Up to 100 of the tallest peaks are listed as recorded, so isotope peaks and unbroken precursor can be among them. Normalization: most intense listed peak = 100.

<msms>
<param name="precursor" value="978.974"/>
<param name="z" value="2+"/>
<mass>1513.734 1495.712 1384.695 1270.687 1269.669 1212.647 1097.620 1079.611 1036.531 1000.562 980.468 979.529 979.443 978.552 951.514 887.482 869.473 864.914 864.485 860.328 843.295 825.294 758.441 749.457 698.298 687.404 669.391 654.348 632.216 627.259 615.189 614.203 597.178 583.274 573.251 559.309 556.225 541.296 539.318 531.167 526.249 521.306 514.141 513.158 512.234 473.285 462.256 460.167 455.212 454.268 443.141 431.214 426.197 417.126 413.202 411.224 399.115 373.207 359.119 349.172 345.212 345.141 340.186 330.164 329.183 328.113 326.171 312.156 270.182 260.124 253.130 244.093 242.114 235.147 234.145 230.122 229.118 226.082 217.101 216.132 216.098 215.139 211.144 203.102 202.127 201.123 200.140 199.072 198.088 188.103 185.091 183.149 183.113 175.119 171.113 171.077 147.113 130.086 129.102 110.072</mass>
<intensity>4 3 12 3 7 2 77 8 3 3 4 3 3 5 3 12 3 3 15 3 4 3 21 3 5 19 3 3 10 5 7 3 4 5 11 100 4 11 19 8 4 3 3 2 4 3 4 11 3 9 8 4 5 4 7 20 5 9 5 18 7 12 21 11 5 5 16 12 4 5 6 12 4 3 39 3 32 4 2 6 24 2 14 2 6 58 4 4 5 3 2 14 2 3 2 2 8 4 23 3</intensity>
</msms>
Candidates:
1) DITNEDGDPLEAKPLDSK - confident, 99%
Mods: none; Explained intensity: 80%; Backbone bonds with an ion: 16 of 17; Neutral mass: 1955.933 Da; Order taken from the database: D1-I2
Peak labels:
559.31 → y5
1097.62 → y10
201.12 → a2
234.15 → y2
229.12 → b2
216.10 → internal TN
129.10 → y1-18
340.19 → internal PLE
758.44 → y7
411.22 → internal PLEA
687.40 → y6
539.32 → internal PLEAK
349.17 → y3
326.17 → internal DPL
211.14 → internal PL
183.15 → internal PL-28
887.48 → y8
244.09 → internal NE
312.16 → b3-18
345.14 → internal TNE
1384.70 → y13
330.16 → b3
460.17 → internal TNED
573.25 → b5
541.30 → y5-18
454.27 → internal KPLD
1079.61 → y10-18
147.11 → y1
413.20 → internal PLDS
1269.67 → y12
216.13 → y2-18
202.13 → a2+i
426.20 → b4-18
198.09 → internal TN-18
359.12 → internal NED
329.18 → internal ITN
226.08 → internal NE-18
556.23 → b5-17
417.13 → internal EDGD
462.26 → y4
843.30 → b8-17
1513.73 → y14
200.14 → internal AK
130.09 → y1-17
230.12 → b2+i
235.15 → y2+i
860.33 → b8
669.39 → y6-18
869.47 → y8-18
188.10 → internal TN-28
1000.56 → y9
455.21 → internal DPLE
864.91 → y16^2
217.10 → internal TN+i
1212.65 → y11
215.14 → internal IT

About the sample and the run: Organisms in this study: Spodoptera frugiperda and Trichoplusia ni. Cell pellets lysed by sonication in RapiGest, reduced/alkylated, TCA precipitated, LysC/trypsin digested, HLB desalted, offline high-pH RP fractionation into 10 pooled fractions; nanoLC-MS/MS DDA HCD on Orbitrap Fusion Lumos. Sample details: strain: Sf21; material: cells; extract: tryptic peptides, high pH reversed-phase prefractionated; method: MaxQuant Andromeda peak list, HCD FTMS. Proteins were proteolysed with trypsin. Fragment m/z values are singly charged equivalents where a charge could be assigned, and as recorded otherwise.